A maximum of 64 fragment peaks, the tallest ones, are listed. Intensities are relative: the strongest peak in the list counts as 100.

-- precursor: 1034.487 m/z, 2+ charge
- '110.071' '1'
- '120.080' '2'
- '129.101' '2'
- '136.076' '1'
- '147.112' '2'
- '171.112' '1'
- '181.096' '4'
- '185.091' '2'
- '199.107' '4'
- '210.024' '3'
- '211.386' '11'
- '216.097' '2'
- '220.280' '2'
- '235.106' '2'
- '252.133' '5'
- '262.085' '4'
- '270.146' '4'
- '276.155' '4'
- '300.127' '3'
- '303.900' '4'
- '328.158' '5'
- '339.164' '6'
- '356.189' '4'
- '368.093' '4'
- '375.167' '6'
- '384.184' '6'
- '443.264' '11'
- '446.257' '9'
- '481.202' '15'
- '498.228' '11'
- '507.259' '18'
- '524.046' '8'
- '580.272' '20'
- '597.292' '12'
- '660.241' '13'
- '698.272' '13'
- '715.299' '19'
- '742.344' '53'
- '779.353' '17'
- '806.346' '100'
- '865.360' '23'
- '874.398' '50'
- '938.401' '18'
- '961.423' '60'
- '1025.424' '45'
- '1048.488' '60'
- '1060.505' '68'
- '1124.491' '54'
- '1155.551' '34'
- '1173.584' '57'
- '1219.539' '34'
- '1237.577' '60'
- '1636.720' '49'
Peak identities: 147.112 = y1+ +K, 507.259 = y4+ +NM[Oxidation]V, 938.401 = y8+, 1025.424 = y9+ +S, 1124.491 = y10+ +V, 1237.577 = y11+ +I, 235.106 = b2+ +FS, 129.101 = y1-H2O+, 806.346 = y6-H2O+, 874.398 = y8-CH4SO+, 1060.505 = y10-CH4SO+, 1173.584 = y11-CH4SO+, 715.299 = b7-NH3+, 300.127 = int. ANN, 328.158 = int. NNV, 384.184 = int. PTAN, 498.228 = int. PTANN, 597.292 = int. PTANNV, 120.080 = F immonium
Sequence: FSPTANNVIVSGGW[Oxidation]DNM[Oxidation]VK - very low, 35%
Observed mass: 2066.959 Da

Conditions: This sample is of Polytomella sp. SAG 198.80 origin. For digestion, trypsin was used. Instrument used: Q Exactive HF.